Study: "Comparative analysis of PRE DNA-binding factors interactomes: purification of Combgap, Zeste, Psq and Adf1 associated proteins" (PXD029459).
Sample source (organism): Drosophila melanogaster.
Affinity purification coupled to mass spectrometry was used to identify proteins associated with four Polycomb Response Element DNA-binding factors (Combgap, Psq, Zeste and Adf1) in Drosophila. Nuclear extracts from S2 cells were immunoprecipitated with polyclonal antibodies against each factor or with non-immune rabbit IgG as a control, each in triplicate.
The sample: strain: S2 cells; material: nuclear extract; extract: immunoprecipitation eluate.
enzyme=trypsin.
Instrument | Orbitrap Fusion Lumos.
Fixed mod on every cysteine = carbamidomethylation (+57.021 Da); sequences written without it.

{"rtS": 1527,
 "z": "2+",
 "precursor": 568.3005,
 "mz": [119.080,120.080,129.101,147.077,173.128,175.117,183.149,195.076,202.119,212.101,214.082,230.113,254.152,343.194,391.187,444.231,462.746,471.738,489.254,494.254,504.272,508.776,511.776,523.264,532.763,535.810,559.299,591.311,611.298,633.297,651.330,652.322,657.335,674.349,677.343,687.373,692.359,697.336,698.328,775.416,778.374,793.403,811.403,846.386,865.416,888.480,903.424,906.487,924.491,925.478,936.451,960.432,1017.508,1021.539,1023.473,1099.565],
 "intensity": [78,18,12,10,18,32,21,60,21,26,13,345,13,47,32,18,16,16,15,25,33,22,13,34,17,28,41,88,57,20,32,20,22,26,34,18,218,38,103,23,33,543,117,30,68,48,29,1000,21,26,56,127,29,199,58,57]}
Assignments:
m/z 175.117: y1
m/z 391.187: y3
m/z 504.272: y4
m/z 591.311: y5
m/z 692.359: y6
m/z 793.403: y7
m/z 906.487: y8
m/z 230.113: b2
m/z 343.194: b3
m/z 674.349: y6-H2O
m/z 888.480: y8-H2O
m/z 1017.508: y9-NH3
m/z 508.776: y9-H2O 2+
m/z 212.101: b2-H2O
m/z 202.119: a2
m/z 559.299: parent-H2O 2+
Candidate: TQLTTSLSER (confident, 99%)
Mods: none
Formula: C46H82N14O19
Calculated monoisotopic mass: 1134.5881 Da
Mass error: -1.4 ppm
Bonds covered: 7 of 9
Taxon: Drosophila melanogaster
Order not shown by the fragments: T1-Q2, S8-E9